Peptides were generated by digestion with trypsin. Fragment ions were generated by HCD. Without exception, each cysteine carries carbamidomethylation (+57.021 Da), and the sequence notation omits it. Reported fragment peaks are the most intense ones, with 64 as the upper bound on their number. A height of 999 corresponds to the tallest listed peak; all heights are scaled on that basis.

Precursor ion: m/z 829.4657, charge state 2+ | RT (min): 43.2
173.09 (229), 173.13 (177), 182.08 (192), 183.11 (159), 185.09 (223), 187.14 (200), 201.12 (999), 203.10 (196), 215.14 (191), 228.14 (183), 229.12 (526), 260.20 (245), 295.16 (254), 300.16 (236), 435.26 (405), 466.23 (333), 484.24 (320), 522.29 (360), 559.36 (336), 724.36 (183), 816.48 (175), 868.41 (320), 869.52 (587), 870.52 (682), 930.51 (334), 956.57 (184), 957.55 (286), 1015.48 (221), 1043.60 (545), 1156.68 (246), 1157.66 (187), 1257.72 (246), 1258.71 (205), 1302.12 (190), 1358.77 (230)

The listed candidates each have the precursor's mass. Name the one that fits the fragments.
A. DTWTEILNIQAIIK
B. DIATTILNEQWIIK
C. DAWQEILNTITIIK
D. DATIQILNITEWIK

B - DIATTILNEQWIIK. Compare the matched b and y ions: 1 for A, 10 for B, 1 for C and 2 for D.

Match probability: 0.99
Marked peaks: 173.09 internal AT; 185.09 internal TT-H2O; 187.14 internal TI-CO; 201.12 a2; 203.10 internal TT; 215.14 internal TI; 228.14 internal LN; 229.12 b2; 260.20 y2; 300.16 b3; 484.24 b5-H2O; 522.29 y8++; 559.36 y4; 930.51 y7; 1043.60 y8; 1156.68 y9; 1257.72 y10; 1358.77 y11